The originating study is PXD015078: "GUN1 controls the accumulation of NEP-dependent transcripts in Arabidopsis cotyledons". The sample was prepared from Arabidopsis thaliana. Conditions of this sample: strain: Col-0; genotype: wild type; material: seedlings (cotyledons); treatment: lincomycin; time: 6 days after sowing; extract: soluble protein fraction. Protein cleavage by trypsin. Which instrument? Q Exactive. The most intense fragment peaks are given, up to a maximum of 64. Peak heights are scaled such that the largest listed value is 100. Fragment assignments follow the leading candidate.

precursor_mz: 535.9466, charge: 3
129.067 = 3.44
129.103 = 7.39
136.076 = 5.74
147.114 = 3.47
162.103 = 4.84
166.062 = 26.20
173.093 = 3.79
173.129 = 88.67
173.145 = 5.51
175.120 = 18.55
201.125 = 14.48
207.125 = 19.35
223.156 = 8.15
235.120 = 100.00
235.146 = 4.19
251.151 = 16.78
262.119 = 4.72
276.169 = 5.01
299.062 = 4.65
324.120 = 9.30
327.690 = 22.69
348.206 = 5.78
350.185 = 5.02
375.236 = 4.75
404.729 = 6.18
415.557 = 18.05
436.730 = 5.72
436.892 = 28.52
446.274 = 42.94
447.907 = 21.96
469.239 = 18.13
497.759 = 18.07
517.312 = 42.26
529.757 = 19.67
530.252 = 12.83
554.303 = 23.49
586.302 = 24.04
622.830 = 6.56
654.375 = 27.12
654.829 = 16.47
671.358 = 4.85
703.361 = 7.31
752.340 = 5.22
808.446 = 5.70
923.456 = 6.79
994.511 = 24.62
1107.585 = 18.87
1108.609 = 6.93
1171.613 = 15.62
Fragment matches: a2+ (173.13) | y1+ (175.12) | b2+ (201.13) | internal PH-CO (207.13) | internal HL-CO (223.16) | internal PH (235.12) | internal HL (251.15) | y2+ (276.17) | y6++ (327.69) | internal PHL (348.21) | y3+ (375.24) | y8-CH4SO++ (404.73) | y8++ (436.73) | y12+++ (436.89) | y4+ (446.27) | y13+++ (469.24) | y10-CH4SO++ (497.76) | y5+ (517.31) | y10++ (529.76) | y11-CH4SO++ (554.30) | y11++ (586.30) | y12-CH4SO++ (622.83) | y6+ (654.38) | y12++ (654.83) | y13-CH4SO++ (671.36) | y13++ (703.36) | y8-CH4SO+ (808.45) | y10-CH4SO+ (994.51) | y11+ (1171.61)
Top candidate: TVPHLADAM(+15.99)HAAVTR, secure
Modified residues: oxidation on M9; Formula: C68H112N22O21S; Theoretical neutral mass: 1604.8093 Da; Error: +5.4 ppm; Intensity explained: 78%; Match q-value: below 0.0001; Stretches of unproven order: T1-V2, A6-D7, A8-M9